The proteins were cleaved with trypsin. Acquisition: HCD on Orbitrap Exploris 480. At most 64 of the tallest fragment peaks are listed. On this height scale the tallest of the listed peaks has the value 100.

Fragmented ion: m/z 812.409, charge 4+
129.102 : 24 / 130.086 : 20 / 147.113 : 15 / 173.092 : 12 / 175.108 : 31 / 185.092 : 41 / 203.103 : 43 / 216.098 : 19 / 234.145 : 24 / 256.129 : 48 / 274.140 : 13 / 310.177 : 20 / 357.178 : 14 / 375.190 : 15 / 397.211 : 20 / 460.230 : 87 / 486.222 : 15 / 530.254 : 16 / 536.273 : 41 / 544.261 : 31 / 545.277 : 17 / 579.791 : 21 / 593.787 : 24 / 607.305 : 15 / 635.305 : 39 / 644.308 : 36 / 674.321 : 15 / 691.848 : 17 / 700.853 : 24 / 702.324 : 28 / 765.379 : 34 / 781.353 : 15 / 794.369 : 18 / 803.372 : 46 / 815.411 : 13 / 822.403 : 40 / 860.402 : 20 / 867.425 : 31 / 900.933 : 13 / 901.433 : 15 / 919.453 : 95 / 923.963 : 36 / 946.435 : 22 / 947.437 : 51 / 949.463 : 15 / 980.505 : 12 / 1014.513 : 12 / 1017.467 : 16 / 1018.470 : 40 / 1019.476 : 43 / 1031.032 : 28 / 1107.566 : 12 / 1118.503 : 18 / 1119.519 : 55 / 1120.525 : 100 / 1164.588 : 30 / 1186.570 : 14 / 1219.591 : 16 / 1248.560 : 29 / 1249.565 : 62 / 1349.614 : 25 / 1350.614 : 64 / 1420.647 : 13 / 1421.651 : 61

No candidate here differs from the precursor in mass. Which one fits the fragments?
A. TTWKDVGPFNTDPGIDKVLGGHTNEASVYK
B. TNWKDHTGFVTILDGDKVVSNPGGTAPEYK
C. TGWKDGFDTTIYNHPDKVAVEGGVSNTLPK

The answer is B.

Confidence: high, 99%
Fragment assignments: 129.102 is y(1)-H2O+, 130.086 is y(1)-NH3+, 147.113 is y(1)+, 173.092 is int(TA), 216.098 is b(2)+, 310.177 is y(2)+, 460.230 is y(9)++, 536.273 is y(4)+, 593.787 is b(10)++, 607.305 is y(5)+, 635.305 is b(11)-H2O++, 644.308 is b(11)++, 691.848 is b(12)-H2O++, 700.853 is b(12)++, 765.379 is y(7)+, 822.403 is y(8)+, 867.425 is y(17)++, 900.933 is b(16)++, 901.433 is b(16)++ iso1, 919.453 is y(9)+, 923.963 is y(18)++, 980.505 is y(19)++, 1014.513 is b(18)++, 1031.032 is y(20)++, 1107.566 is b(20)++, 1120.525 is y(11)+, 1164.588 is b(21)++, 1186.570 is b(10)+, 1219.591 is y(12)+